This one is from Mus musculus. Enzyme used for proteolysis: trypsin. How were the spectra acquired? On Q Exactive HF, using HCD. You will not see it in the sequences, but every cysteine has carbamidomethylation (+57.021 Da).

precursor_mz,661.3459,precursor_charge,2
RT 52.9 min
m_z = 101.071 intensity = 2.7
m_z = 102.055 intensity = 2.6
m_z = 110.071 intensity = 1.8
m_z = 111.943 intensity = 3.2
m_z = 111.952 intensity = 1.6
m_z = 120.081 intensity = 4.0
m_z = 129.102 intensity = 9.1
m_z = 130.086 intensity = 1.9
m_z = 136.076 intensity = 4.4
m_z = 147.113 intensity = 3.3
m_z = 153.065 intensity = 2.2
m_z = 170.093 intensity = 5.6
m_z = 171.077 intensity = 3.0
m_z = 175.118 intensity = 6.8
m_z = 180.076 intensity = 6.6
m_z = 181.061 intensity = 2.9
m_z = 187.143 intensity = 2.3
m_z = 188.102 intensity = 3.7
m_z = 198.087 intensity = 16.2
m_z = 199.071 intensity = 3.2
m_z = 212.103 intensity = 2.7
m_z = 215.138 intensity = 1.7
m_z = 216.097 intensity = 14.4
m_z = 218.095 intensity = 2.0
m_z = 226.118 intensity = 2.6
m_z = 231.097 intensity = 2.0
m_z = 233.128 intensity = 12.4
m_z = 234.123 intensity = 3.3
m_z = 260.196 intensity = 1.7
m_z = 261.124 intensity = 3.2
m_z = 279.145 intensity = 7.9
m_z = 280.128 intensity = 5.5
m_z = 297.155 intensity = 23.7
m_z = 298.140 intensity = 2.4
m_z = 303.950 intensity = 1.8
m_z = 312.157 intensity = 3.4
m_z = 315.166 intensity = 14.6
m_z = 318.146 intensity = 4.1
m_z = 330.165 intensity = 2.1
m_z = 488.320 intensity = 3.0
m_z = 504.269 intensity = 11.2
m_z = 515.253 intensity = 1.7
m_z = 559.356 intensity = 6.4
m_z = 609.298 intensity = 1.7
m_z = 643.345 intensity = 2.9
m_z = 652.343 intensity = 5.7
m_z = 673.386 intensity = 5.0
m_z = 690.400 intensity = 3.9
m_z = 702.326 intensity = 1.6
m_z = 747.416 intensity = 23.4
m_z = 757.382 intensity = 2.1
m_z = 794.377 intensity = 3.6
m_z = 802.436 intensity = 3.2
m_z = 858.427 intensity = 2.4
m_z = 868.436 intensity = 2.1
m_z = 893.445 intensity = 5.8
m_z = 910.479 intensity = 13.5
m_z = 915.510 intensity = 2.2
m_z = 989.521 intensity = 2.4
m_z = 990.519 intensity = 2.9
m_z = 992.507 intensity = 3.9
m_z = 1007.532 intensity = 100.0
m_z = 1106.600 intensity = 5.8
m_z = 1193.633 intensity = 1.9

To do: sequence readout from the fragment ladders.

The precursor ion at m/z 661.3459 carries charge 2+, so its neutral mass is 1320.677 Da.

y ladder as read from the C-terminus, with water plus a proton (19.018) as the base:
y1 175.118: +156.100 = R
y? 488.320: +313.202 = an unresolved gap
y? 559.356: +71.036 = A
y? 690.400: +131.044 = M
y? 747.416: +57.016 = G
y? 910.479: +163.063 = Y
y? 1007.532: +97.053 = P
y? 1106.600: +99.068 = V
y? 1193.633: +87.033 = S
Beyond the last y ion, up to the whole peptide (MH+): 128.05 = Q

For the b series, read from the N-terminus and start from a proton (1.007):
b2 216.097: +215.090 = a gap that fits N + T, or Q + S (order open)
b3 315.166: +99.069 = V

So far the sequence reads QSVPYGMA[313.202 Da]R, with masses in place of the unread parts.

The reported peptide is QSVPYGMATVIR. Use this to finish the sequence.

TVI weighs 313.200, for the gap of 313.202.
Calculated mass 1320.686 Da; observed 1320.677 Da.

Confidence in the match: probable
Ions assigned: 101.071 a1; 136.076 immonium Y; 175.118 y1; 188.102 a2; 198.087 b2-H2O; 199.071 b2-NH3; 216.097 b2; 233.128 internal PY-CO; 261.124 internal PY; 297.155 b3-H2O; 298.140 b3-NH3; 315.166 b3; 318.146 internal PYG; 488.320 y4; 504.269 y9++; 559.356 y5; 652.343 precursor-H2O++; 690.400 y6; 747.416 y7; 893.445 y8-NH3; 910.479 y8; 989.521 y9-H2O; 990.519 y9-H2O isotope; 1007.532 y9; 1106.600 y10; 1193.633 y11